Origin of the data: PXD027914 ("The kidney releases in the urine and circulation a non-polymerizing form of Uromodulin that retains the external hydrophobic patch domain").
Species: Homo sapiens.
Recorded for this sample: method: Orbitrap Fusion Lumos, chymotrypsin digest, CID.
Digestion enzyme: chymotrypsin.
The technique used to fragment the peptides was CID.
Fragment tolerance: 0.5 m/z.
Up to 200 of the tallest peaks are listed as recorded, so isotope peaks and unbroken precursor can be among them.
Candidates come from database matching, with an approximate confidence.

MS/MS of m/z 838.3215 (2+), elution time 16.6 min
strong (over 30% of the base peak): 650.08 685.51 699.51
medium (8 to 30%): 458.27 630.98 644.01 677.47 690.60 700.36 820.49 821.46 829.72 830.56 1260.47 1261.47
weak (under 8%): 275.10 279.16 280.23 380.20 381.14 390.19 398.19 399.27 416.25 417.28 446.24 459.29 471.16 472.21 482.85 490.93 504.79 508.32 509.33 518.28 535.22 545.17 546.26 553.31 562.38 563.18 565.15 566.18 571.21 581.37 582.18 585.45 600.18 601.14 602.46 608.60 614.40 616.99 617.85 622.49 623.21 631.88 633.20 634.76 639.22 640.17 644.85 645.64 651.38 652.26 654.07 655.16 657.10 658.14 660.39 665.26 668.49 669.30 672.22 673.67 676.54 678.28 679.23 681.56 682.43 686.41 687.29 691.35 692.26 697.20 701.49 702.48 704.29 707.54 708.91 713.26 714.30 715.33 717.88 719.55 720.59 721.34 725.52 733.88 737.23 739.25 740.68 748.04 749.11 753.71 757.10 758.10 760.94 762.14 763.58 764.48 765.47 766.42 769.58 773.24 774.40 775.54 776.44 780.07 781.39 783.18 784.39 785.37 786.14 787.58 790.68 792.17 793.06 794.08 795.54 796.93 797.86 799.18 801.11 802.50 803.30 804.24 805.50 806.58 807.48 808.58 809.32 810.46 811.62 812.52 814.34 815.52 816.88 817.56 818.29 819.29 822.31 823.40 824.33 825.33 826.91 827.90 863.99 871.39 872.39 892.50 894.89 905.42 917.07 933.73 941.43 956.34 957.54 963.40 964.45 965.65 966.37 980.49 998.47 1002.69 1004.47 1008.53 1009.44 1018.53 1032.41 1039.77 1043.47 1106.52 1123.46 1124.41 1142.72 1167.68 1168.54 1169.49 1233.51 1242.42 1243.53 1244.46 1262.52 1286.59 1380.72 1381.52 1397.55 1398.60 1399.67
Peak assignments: 279.16 = y2; 416.25 = y3; 644.01 = y10(2+); 781.39 = y12(2+); 633.20 = b5; 963.40 = b8; 1123.46 = b9; 1260.47 = b10; 630.98 = b10(2+); 1397.55 = b11; 699.51 = b11(2+); 398.19 = y3-H2O; 823.40 = y6-H2O; 824.33 = y6-NH3; 818.29 = b7-NH3; 1243.53 = b10-NH3; 399.27 = y3-H2O isotope; 417.28 = y3 isotope; 825.33 = y6-NH3 isotope; 964.45 = b8 isotope; 1124.41 = b9 isotope; 1244.46 = b10-NH3 isotope; 1261.47 = b10 isotope; 1398.60 = b11 isotope
Ranked matches: {"NC[Carbamidomethyl]DSRSDQC[Carbamidomethyl]HHPY": "99%"}
Mods: carbamidomethylation on C2 and carbamidomethylation on C9
Elemental formula: C65H94N24O25S2
Calculated mass: 1674.6263 Da
Error: +1.3 ppm
Share of listed intensity explained: 34%
Backbone bonds with an ion: 7 of 12
Organism: Homo sapiens
Precursor neutral mass: 1674.628 Da